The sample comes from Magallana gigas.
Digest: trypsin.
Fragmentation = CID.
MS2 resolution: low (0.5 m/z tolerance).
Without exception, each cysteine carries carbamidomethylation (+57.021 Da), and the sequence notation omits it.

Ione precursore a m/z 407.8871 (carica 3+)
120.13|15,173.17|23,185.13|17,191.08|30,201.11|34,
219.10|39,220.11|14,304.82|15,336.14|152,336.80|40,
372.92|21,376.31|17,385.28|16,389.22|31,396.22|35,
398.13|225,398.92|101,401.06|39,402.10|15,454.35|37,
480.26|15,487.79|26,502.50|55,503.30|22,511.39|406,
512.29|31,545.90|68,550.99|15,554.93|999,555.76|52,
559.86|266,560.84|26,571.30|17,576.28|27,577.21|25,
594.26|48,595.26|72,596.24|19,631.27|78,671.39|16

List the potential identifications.
LSNSPDKFSVK, 99%

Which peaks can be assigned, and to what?
173.17: a2 | 201.11: b2 | 454.35: y8²⁺ | 511.39: y9²⁺ | 554.93: y10²⁺

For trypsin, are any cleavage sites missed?
The number of missed sites is 1: after K7.